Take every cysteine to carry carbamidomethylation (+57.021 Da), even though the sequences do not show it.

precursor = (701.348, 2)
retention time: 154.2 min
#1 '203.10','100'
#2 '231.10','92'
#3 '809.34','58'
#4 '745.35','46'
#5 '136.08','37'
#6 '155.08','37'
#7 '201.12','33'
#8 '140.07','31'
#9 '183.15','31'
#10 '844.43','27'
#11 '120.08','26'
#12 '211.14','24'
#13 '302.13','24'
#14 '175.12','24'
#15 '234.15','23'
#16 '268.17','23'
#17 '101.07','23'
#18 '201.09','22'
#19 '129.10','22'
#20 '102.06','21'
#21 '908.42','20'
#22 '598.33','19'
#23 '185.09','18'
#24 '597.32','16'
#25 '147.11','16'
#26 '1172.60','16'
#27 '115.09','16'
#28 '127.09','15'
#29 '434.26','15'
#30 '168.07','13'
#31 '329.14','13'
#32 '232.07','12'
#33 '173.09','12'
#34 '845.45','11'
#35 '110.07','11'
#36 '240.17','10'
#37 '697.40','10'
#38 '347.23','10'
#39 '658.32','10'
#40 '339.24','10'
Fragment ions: 147.11 y1+, 234.15 y2+, 347.23 y3+, 434.26 y4+, 597.32 y5+, 231.10 b2+, 302.13 b3+, 129.10 y1-H2O+, 203.10 a2+, 329.14 int. AEQ, 101.07 Imm-Q, 102.06 Imm-E, 120.08 Imm-F, 136.08 Imm-Y
Candidate sequences:
1. TEAEQFVYSLSK | confident, 99%
PTMs: none
Chemical formula: C63H96N14O22
Explained intensity: 44%
Bond coverage: 7 of 11
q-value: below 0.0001

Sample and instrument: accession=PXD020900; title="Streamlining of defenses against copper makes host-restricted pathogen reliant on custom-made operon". Organism(s): Bordetella bronchiseptica. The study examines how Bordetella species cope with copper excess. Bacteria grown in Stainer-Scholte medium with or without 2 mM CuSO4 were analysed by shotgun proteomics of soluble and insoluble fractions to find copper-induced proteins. Sample details: material: cells; medium: Stainer-Scholte medium. For digestion, trypsin was used. The mass spectrometer was Q Exactive.